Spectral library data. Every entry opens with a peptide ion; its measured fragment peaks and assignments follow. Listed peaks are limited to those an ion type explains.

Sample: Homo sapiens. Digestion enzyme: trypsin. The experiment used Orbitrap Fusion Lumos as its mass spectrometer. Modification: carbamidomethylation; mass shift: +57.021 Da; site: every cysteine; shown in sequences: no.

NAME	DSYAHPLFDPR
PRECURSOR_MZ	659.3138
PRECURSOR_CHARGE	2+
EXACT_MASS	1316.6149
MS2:
136.075 0.17 immonium Y;
175.119 0.10 y1;
235.119 0.02 internal HP;
255.144 0.04 y2-NH3;
272.171 1.00 y2;
348.120 0.03 b3-H2O;
366.132 0.03 b3;
473.240 0.07 internal PLFD;
546.231 0.12 a5;
574.226 0.16 b5;
744.405 0.11 y6;
881.462 0.03 y7;
931.433 0.03 b8;
1046.460 0.19 b9
P(correct): 99%

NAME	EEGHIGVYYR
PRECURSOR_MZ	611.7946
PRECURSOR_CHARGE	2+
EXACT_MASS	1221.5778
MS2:
136.074 0.41 immonium Y;
175.117 0.57 y1;
425.176 0.16 a4;
435.158 0.34 b4-H2O;
453.169 0.28 b4;
454.243 0.16 y7++;
482.754 0.14 y8++;
501.239 0.14 y3;
566.255 0.14 b5;
602.787 0.52 prec-H2O++;
657.330 1.00 y5;
770.410 0.61 y6;
964.487 0.22 y8
P(correct): 99%

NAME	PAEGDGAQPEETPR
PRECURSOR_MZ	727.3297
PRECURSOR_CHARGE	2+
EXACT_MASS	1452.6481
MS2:
141.102 0.72 a2;
169.097 0.73 b2;
298.139 0.34 b3;
355.162 0.21 b4;
373.221 0.34 y3;
470.188 0.33 b5;
502.262 0.23 y4;
856.415 0.46 y7;
927.446 0.23 y8;
984.472 0.97 y9;
1099.498 0.35 y10;
1156.519 1.00 y11;
1285.565 0.86 y12;
1356.598 0.75 y13
P(correct): 99%